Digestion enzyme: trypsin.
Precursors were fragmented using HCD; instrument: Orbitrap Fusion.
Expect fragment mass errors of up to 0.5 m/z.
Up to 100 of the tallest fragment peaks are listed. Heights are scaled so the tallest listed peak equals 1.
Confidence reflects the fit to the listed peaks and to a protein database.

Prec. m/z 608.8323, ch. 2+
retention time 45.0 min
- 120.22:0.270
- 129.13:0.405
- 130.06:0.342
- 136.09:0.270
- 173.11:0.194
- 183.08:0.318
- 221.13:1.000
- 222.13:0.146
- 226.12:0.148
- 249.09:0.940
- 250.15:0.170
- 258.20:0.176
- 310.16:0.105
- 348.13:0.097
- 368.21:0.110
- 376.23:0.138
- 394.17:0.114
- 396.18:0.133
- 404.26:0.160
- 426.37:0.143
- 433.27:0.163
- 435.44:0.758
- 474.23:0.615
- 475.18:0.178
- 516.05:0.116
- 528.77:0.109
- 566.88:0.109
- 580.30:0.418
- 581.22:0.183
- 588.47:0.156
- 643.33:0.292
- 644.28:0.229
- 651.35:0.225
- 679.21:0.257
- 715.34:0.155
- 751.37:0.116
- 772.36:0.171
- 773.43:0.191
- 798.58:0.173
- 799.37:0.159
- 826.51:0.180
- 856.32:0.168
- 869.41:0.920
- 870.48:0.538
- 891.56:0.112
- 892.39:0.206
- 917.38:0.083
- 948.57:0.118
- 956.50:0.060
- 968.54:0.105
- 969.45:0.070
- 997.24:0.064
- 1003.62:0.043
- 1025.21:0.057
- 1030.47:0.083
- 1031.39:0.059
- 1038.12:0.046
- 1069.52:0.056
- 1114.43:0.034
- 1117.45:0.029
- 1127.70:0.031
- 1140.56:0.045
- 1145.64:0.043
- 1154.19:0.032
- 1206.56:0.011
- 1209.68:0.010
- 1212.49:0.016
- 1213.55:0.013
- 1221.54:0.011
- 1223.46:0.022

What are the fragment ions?
y4 = 474.23 | y6 +GL = 644.28 | y7 +A = 715.34 | y8 +G = 772.36 | y9 +P = 869.41 | y9++ = 435.44 | y10 +V = 968.54 | b2 +TF = 249.09 | b3 +V = 348.13 | y1-H2O = 129.13 | y9-H2O++ = 426.37 | a2 = 221.13 | y4 isotope = 475.18 | y9 isotope = 870.48 | y10 isotope = 969.45

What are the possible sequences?
TFVPGAGLPTEK [confident, 99%]

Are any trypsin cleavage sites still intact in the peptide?
No site was missed.

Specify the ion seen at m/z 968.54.
The peak at m/z 968.54 is y10: the last 10 residues (VPGAGLPTEK), charge 1+.

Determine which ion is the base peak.
What appears at m/z 221.13 is a2, namely the first 2 residues (TF), charge 1+, minus CO.

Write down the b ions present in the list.
b2 and b3.